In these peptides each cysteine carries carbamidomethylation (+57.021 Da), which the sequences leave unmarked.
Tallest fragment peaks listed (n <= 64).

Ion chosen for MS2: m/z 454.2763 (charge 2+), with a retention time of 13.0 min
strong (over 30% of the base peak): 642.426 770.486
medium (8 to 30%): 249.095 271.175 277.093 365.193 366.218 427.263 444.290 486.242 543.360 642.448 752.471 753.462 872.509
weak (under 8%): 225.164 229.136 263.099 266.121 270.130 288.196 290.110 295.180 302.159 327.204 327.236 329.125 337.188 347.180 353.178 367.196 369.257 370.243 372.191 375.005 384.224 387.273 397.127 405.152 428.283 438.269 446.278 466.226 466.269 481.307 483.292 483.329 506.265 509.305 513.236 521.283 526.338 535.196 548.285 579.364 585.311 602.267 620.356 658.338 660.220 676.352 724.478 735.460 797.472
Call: HQVVGVLR
Certainty: 0.99
Next best: nothing close
Modifications: none | Molecular formula: C40H70N14O10 | Theoretical neutral mass: 906.5399 Da | Precursor mass error: -2.1 ppm | Matched intensity: 63% | Cleavages seen: 6 of 7 | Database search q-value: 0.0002
Peak assignments:
387.273 y3
444.290 y4
543.360 y5
642.426 y6
770.486 y7
266.121 b2
365.193 b3
521.283 b5
620.356 b6
271.175 y2-NH3
369.257 y3-H2O
370.243 y3-NH3
427.263 y4-NH3
526.338 y5-NH3
753.462 y7-NH3
249.095 b2-NH3
347.180 b3-H2O
327.204 internal-QVV
384.224 internal-QVVG

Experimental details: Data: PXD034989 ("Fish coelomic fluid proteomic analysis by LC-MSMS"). Proteolysis: trypsin. Instrument for these spectra: timsTOF Pro.